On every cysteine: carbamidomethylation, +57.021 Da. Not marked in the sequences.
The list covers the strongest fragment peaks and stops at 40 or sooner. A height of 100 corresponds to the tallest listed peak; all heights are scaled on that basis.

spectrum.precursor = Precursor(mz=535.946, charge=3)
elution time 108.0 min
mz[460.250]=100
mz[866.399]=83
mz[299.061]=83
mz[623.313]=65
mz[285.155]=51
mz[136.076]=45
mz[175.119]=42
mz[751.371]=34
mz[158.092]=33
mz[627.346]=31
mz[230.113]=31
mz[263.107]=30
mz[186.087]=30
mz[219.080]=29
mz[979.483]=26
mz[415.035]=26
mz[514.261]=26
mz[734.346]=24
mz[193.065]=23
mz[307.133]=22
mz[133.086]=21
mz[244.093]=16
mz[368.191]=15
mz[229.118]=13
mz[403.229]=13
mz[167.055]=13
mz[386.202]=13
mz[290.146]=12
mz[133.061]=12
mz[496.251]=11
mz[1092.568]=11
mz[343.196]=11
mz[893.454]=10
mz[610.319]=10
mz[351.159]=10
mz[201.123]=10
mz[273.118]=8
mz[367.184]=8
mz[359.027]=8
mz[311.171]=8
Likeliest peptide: NAVTQIIDQYGIDR (almost certain, 99%)
Modified residues: none | Chemical formula: C69H112N20O24 | Theoretical neutral mass: 1604.8158 Da | Species: Stylophora pistillata | Measured neutral mass: 1604.816 Da
Fragment assignments: imm(Y) at 136.076 | a2 at 158.092 | y1 at 175.119 | b2 at 186.087 | int. VT at 201.123 | int. ID at 229.118 | int. TQ at 230.113 | int. DQ at 244.093 | y2-NH3 at 273.118 | b3 at 285.155 | y2 at 290.146 | int. TQI at 343.196 | y6-H2O^2 at 367.184 | b4-H2O at 368.191 | b4 at 386.202 | y3 at 403.229 | y4 at 460.250 | b5-H2O at 496.251 | b5 at 514.261 | b6-NH3 at 610.319 | y5 at 623.313 | b6 at 627.346 | y6-NH3 at 734.346 | y6 at 751.371 | y7 at 866.399 | y8 at 979.483 | y9 at 1092.568

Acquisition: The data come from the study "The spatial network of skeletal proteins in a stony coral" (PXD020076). Sample from Stylophora pistillata. Digested with trypsin. Acquisition was done on Q Exactive HF.